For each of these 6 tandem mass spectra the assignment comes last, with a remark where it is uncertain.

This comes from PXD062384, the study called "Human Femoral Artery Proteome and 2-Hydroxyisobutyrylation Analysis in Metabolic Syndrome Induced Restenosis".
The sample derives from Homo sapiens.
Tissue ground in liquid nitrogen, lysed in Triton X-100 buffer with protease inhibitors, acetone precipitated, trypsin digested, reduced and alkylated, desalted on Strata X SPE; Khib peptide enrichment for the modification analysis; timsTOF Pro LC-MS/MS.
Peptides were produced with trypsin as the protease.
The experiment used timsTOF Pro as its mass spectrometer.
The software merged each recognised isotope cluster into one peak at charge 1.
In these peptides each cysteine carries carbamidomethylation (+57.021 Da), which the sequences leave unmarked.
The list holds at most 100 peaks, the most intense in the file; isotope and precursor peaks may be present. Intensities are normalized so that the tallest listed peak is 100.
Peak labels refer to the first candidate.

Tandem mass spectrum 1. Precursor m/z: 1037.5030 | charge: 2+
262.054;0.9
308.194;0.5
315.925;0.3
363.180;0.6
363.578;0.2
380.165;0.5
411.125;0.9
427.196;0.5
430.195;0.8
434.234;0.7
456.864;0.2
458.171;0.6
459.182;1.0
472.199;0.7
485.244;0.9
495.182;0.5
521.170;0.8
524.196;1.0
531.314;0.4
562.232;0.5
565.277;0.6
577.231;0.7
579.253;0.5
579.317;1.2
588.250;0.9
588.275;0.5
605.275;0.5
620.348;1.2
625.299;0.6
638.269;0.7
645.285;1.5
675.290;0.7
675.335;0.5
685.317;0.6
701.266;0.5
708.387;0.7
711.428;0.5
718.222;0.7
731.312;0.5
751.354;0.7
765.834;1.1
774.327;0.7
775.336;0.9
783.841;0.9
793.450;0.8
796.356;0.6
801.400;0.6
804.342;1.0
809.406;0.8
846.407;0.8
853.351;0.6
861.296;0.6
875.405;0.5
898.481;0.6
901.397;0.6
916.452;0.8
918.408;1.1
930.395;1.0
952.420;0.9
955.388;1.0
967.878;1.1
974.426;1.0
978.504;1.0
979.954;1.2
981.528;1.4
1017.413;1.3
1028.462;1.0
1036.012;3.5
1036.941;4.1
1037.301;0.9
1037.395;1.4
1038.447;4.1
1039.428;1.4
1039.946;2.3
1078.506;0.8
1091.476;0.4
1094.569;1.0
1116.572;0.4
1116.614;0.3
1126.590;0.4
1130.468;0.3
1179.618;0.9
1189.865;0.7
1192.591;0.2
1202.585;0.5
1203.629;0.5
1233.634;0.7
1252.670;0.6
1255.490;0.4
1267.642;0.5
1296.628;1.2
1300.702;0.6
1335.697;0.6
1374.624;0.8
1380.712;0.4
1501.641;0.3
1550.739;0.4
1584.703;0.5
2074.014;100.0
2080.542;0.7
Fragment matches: precursor 2074.014, b6 645.285, b12 1296.628, y6 620.348, b4 430.195, y4 434.234, b7 774.327, y13 1300.702, y12 1203.629, y11 1116.614
Hits:
1) KAN[+0.9840]N[+0.9840]SQEPSPQLASSVASTR: doubtful, 15%
2) KAN[+0.9840]NSQ[+0.9840]EPSPQLASSVASTR: doubtful, 5%
3) KANN[+0.9840]SQ[+0.9840]EPSPQLASSVASTR: doubtful, 5%

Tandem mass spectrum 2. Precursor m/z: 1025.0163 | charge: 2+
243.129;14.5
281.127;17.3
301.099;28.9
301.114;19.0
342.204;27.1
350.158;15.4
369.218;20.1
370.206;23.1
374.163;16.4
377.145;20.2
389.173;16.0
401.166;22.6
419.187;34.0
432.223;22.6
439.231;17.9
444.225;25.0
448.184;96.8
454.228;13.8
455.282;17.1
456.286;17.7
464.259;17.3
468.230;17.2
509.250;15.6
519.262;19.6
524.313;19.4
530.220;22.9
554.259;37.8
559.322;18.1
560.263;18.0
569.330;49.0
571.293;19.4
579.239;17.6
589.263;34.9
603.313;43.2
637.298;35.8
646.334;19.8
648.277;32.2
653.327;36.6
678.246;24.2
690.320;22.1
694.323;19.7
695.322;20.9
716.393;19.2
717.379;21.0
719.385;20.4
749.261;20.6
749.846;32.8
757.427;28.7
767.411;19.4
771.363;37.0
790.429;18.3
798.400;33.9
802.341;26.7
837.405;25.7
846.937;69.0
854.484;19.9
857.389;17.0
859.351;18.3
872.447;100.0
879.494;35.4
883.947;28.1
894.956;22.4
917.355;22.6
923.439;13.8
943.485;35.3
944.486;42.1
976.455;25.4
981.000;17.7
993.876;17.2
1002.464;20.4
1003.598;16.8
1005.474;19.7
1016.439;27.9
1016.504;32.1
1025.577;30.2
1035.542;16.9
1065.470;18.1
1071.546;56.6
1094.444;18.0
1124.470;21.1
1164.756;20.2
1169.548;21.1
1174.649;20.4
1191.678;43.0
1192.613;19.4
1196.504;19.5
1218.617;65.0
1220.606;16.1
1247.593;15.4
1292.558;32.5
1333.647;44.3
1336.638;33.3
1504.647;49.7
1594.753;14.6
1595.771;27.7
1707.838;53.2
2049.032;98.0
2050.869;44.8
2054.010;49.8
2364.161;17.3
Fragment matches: y8 872.447, precursor 2049.032, y11 1218.617, y10 1071.546, y15 1707.838, b5 569.330, y12 1333.647, y9 M+1 944.486, y9 943.485, precursor-NH3++ 1016.504, y7 757.427, b3 342.204, y16-H2O++ 894.956, int(NFD) 377.145, b6 716.393, b4 455.282, y14 1594.753, b2 243.129
Hits:
1) LEVLNFDFQAN[+0.9840]AQLSNPK: fairly confident, 90%
Mods: deamidation on N11
Matched intensity: 26%
Source protein: Apolipoprotein B-100 (APOB, P04114)
Species: Homo sapiens

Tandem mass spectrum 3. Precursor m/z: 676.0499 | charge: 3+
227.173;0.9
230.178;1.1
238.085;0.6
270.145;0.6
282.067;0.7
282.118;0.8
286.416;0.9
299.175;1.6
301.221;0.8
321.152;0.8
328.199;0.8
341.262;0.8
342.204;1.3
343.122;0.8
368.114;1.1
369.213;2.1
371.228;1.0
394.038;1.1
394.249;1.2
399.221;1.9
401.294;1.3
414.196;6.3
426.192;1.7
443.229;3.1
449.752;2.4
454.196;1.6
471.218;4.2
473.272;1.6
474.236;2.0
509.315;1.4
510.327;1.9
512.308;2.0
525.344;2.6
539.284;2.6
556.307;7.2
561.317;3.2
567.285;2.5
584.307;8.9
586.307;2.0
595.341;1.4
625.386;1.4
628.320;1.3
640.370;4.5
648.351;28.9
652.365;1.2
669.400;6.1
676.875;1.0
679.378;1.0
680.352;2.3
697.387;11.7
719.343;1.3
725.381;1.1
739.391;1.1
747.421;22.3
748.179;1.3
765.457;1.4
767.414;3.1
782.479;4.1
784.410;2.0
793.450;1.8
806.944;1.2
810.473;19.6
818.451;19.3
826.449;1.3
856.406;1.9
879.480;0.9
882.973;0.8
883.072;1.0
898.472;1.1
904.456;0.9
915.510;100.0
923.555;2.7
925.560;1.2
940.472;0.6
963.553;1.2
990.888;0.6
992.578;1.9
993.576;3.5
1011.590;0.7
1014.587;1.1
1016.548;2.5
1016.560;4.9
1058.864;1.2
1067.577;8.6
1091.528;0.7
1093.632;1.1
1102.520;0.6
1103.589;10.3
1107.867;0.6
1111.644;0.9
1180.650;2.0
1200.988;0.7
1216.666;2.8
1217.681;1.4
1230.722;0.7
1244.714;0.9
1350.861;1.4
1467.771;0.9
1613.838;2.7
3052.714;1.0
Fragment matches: y8 915.510, y5 648.351, y6 747.421, b8 810.473, y7 818.451, b7 697.387, y10 1103.589, int(IGQN[+0.9840]) 414.196, y9 1016.560, b6 640.370, a8 782.479, b10-NH3 993.576, y4 561.317, y11 1216.666, b9 923.555, b5 525.344, y8-NH3++ 449.752, b7-NH3 680.352, int(TPAV) 369.213, int(SCII) 474.236, b10-H2O 992.578, b8-NH3 793.450, y3 401.294, b11-H2O 1093.632, y8-NH3 898.472, int(GILS) 371.228, b7-H2O 679.378, b2 227.173, b11 1111.644, int(TPA) 270.145
Hits:
1) LIIGQN[+0.9840]GILSTPAVSCIIR: fairly confident, 95%
Mods: deamidation on N6
Matched intensity: 69%
Source protein: Phosphoglucomutase-like protein 5 (PGM5, Q15124)
Species: Homo sapiens

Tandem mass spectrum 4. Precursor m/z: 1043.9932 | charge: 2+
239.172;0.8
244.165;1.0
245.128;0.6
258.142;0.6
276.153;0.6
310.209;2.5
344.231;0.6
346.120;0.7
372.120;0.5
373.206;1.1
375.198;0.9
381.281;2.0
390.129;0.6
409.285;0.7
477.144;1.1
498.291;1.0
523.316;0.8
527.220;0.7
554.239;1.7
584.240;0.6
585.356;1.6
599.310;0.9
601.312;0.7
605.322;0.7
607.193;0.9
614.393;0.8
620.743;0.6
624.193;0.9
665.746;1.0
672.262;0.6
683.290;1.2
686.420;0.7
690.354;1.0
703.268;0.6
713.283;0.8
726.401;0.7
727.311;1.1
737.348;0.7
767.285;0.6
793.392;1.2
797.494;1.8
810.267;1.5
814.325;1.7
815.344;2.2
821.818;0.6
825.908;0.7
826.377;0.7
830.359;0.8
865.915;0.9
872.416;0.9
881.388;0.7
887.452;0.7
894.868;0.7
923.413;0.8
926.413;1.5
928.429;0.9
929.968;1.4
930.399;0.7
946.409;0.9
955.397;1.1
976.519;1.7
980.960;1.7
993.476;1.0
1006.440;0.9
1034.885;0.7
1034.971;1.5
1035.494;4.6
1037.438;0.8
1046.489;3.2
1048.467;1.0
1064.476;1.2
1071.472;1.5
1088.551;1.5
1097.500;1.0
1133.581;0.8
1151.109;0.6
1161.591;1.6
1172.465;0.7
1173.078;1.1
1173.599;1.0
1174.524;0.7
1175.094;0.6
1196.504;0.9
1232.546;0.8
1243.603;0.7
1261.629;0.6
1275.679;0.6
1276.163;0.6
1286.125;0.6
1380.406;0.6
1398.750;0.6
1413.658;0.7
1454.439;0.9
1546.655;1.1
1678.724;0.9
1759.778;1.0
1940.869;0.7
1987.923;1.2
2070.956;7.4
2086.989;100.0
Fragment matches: precursor-NH3++ 1035.494, b3 310.209, a4 381.281, y4 554.239, y6 814.325, precursor-H2O++ 1034.971, y5 683.290, y8 1064.476, y12-H2O 1546.655, y14-H2O 1759.778, y13 1678.724, b2 239.172, b5 523.316, b4 409.285, b16 1940.869, y2 276.153, y2-H2O 258.142
Hits:
1) [+26.0157]-VLAVNQENEHLMEDYEK: tentative, 40%

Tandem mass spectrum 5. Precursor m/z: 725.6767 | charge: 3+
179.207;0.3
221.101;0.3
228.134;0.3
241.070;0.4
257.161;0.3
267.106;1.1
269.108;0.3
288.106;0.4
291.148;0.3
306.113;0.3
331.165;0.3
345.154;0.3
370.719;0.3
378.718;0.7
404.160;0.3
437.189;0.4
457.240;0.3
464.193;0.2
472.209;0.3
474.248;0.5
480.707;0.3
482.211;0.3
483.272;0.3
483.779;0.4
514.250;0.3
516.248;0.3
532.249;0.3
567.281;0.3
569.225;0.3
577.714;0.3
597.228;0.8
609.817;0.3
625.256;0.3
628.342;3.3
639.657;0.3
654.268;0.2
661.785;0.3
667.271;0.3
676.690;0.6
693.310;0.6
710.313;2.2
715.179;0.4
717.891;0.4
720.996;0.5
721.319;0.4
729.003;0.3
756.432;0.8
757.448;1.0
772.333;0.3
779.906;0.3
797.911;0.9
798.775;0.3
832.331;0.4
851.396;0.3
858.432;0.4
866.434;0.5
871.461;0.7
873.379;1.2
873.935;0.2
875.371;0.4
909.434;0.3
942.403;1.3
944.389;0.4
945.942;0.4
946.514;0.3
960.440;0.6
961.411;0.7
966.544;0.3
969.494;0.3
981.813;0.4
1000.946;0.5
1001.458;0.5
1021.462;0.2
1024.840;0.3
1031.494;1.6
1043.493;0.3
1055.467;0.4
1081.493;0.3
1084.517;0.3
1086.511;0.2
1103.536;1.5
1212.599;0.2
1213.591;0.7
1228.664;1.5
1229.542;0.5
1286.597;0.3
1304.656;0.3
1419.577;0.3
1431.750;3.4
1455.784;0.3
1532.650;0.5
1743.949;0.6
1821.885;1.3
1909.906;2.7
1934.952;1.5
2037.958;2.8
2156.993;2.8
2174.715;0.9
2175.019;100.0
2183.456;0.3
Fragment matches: precursor 2175.019, y5 628.342, y17 2037.958, b6 710.313, y8 1031.494, b8-H2O 942.403, y15 1821.885, b7 873.379, b2 267.106, y6 756.432, b5 597.228, y7 871.461, y6++ 378.718, b7++ 437.189, b8++ 480.707, y8++ 516.248, y9-H2O 1084.517, y2-NH3 257.161, b12 1419.577
Hits:
1) HESENLYSIACDKPQ[+0.9840]QVR: tentative, 45%
2) HESENLYSIACDKPQQ[+0.9840]VR: tentative, 45%
Source protein: Collagen alpha-2(VI) chain (COL6A2, P12110)
Species: Homo sapiens

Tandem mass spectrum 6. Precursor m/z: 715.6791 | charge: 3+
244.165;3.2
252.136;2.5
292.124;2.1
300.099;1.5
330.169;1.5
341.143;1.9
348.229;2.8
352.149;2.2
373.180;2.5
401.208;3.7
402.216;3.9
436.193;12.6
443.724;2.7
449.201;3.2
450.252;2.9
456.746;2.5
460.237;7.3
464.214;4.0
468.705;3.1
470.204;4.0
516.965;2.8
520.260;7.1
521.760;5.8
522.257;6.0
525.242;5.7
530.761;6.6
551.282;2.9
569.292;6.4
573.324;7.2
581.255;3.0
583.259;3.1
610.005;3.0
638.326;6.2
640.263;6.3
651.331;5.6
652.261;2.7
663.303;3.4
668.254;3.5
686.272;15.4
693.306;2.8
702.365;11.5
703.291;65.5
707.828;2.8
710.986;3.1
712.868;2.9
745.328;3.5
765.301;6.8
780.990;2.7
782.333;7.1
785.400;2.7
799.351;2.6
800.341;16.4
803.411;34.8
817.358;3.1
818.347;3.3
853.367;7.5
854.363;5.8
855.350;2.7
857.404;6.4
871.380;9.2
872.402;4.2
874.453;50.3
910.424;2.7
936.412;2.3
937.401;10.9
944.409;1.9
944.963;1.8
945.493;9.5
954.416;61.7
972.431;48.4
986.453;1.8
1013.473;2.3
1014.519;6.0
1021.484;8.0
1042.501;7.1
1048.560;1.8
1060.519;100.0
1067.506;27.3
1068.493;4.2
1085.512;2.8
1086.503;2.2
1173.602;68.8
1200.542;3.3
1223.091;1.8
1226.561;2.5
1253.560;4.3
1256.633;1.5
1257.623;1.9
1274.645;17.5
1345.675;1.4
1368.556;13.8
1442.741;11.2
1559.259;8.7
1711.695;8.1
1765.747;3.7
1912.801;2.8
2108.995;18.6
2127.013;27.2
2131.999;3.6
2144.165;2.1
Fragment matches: y10 1060.519, y11 1173.602, b6 703.291, b9-H2O 954.416, y8 874.453, b9 972.431, y7 803.411, b10-H2O 1067.506, y12 1274.645, b7 800.341, b6-NH3 686.272, b8++ 436.193, y6 702.365, y14 1442.741, y9 945.493, b8 871.380, b8-H2O 853.367, y4 460.237, y5 573.324, b7-H2O 782.333, y10-H2O 1042.501, y10++ 530.761, int(PATIN[+0.9840]A) 569.292, y10-NH3++ 522.257, y10-H2O++ 521.760, b8-H2O M+1 854.363, b12-H2O 1253.560, b10-NH3 1068.493, y7++ 402.216, b13-NH3++ 663.303, b11 1200.542, y2 244.165, y14-H2O++ 712.868, b10 1085.512, y7-H2O 785.400, b6++ 352.149, y12-NH3 1257.623, int(TIN[+0.9840]) 330.169, y12-H2O 1256.633, y13 1345.675
Hits:
1) EDKESNPATIN[+0.9840]AATELDTPK: confident, 99%
Mods: deamidation on N11
Matched intensity: 71%
Source protein: Tenascin (TNC, P24821)
Species: Homo sapiens